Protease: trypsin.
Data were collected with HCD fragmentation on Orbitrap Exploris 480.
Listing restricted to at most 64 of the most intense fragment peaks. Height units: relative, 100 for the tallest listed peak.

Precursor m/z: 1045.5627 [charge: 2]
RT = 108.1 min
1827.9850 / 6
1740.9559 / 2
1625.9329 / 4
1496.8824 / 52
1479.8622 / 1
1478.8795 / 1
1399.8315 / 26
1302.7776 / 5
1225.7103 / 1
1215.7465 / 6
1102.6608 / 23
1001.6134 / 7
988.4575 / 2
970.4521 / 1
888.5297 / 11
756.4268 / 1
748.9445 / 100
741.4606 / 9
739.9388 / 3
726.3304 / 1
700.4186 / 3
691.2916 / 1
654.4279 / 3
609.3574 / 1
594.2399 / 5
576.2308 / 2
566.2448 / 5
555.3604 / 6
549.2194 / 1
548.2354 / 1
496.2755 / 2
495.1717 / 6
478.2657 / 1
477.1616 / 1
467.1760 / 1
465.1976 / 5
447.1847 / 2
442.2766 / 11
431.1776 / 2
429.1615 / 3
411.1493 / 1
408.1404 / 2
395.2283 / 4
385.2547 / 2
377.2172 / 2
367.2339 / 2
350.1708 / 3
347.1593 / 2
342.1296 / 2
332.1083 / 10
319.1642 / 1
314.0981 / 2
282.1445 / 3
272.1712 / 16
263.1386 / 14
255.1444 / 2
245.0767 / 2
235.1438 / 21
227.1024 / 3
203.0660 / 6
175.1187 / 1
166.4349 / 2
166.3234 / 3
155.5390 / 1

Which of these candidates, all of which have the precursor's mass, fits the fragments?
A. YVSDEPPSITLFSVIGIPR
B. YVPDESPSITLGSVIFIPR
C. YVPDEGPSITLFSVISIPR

Best fit: A
Match counts for b and y ions: 25 for A, 14 for B and 5 for C.

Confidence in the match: confident, 99%
Identified fragments: y(1) (175.1187) | y(2) (272.1712) | y(3) (385.2547) | y(4) (442.2766) | y(5) (555.3604) | y(6) (654.4279) | y(7) (741.4606) | y(8) (888.5297) | y(9) (1001.6134) | y(10) (1102.6608) | y(11) (1215.7465) | y(12) (1302.7776) | y(13) (1399.8315) | y(13)++ (700.4186) | y(14) (1496.8824) | y(14)++ (748.9445) | y(15) (1625.9329) | y(16) (1740.9559) | y(17) (1827.9850) | b(2) (263.1386) | b(3) (350.1708) | b(4) (465.1976) | b(5) (594.2399) | b(6) (691.2916) | b(9) (988.4575) | y(2)-NH3 (255.1444) | y(14)-H2O (1478.8795) | y(14)-NH3 (1479.8622) | y(14)-H2O++ (739.9388) | b(4)-H2O (447.1847) | b(5)-H2O (576.2308) | b(9)-H2O (970.4521) | a(2) (235.1438) | a(5) (566.2448) | int. SD (203.0660) | int. EP (227.1024) | int. DE (245.0767) | int. PPS (282.1445) | int. SDE-H2O (314.0981) | int. SDE (332.1083) | int. DEP (342.1296) | int. PPSI (395.2283) | int. SDEP (429.1615) | int. VSDE (431.1776) | int. PPSIT (496.2755) | int. PPSITL (609.3574)